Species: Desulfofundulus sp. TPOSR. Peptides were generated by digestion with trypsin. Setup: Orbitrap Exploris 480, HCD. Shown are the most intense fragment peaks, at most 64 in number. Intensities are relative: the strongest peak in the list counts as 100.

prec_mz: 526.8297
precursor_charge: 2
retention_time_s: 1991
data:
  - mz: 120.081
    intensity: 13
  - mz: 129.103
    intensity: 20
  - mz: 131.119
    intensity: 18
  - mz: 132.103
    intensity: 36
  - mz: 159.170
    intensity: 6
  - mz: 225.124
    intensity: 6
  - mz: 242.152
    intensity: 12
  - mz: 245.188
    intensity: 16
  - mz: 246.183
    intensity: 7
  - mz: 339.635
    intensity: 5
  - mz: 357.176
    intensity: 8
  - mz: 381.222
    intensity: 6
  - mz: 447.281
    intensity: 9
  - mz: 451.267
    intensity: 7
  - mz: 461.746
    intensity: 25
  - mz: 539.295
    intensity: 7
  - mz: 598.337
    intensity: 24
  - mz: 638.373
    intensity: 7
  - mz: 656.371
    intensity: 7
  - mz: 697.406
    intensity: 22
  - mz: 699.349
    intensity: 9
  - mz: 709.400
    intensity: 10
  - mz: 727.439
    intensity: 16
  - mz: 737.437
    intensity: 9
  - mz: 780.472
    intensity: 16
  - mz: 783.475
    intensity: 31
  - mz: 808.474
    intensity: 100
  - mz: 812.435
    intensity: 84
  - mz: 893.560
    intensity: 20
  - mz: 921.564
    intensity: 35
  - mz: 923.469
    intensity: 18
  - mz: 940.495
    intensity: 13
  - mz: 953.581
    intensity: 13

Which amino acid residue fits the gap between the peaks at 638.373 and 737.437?
Gap 99.064: valine (V), residue mass 99.068.

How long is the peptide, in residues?
Residue count: 10.

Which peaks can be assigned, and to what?
129.103 a2
132.103 y1
245.188 y2
539.295 PRDVA internal
638.373 b6
737.437 b7
783.475 y7
808.474 b8
893.560 a9
921.564 b9
953.581 y9

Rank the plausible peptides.
VGLPRDVALL [99%]

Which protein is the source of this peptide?
Pyrroline-5-carboxylate reductase (proC, A0A6N7IUH3, Desulfofundulus thermobenzoicus), residues 195 to 204; the same sequence is also encoded elsewhere (other genes: 1).